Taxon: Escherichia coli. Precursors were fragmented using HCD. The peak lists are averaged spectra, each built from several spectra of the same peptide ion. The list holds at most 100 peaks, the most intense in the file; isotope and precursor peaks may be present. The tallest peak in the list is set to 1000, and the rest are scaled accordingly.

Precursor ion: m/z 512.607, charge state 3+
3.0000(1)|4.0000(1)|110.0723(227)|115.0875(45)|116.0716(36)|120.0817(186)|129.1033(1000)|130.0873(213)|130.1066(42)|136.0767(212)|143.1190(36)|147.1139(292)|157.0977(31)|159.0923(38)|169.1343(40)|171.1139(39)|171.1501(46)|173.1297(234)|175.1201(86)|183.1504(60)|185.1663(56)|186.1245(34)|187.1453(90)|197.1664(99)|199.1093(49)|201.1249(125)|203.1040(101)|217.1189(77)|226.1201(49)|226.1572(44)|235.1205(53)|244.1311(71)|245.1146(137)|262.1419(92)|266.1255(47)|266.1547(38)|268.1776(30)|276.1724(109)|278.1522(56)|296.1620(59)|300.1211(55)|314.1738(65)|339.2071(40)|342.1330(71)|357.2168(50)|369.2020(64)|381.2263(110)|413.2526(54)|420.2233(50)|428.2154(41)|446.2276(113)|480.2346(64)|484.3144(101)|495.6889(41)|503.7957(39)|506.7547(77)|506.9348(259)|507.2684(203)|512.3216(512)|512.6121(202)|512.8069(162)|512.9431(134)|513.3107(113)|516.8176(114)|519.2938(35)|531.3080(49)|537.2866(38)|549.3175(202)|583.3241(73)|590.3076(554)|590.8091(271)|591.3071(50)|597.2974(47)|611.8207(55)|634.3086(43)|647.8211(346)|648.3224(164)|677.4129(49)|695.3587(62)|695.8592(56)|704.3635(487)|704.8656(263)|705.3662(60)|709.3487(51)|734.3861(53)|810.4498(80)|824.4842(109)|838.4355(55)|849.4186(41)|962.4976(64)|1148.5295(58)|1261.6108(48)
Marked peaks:
mz,ion
147.1139,y1
262.1419,y2
446.2276,y4
634.3086,y6
590.3076,y10^2
647.8211,y11^2
704.3635,y12^2
357.2168,b3
695.3587,b12^2
129.1033,y1-18
130.0873,y1-17
244.1311,y2-18
245.1146,y2-17
428.2154,y4-18
339.2071,b3-18
537.2866,b9-17^2
506.9348,parent-17^3
512.6121,parent^3
300.1211,PSD internal
120.0817,immonium F
130.1066,y1-18 13C
507.2684,parent-17^3 13C
512.9431,parent^3 13C
590.8091,y10^2 13C
591.3071,y10^2 13C2
648.3224,y11^2 13C
695.8592,b12^2 13C
704.8656,y12^2 13C
705.3662,y12^2 13C2
Sequences that fit:
1. KLDIRFETSPSDK (very strong)
Formula: C67H110N18O23 | Order taken from the database: I4-E7, T8-S9, P10-S11